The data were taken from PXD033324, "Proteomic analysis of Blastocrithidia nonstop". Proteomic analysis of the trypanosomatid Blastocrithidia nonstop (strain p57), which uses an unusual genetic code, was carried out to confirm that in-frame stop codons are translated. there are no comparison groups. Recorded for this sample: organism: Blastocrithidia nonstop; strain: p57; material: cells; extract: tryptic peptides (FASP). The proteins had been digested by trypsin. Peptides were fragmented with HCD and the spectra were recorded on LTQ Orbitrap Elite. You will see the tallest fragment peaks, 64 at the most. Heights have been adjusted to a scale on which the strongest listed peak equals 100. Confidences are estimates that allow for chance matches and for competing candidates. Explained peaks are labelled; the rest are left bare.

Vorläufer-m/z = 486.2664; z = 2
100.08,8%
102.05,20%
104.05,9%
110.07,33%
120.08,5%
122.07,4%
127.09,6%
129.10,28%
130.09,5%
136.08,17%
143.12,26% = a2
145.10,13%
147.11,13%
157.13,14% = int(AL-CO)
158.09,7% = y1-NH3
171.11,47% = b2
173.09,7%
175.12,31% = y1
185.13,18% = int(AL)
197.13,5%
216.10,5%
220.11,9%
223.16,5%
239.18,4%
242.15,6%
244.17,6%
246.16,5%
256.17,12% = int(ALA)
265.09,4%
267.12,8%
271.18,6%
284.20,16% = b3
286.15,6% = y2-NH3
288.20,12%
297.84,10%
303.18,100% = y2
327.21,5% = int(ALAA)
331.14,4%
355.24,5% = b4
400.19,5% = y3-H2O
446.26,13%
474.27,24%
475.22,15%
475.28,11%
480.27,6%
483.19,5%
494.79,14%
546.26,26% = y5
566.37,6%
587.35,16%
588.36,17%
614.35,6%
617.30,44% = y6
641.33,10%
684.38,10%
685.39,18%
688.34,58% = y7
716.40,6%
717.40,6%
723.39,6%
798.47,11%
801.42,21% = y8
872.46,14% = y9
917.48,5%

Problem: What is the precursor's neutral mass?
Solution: M = (m/z − 1.00728) × 2 = 970.518 Da.

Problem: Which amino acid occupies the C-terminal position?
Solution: Arginine (R).

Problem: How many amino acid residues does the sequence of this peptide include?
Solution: Peptide length = 10 residues.

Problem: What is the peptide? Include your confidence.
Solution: {"VALAAAGN(deam)QR": "very high, 99%"}

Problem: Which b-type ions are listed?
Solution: b2, b3 and b4.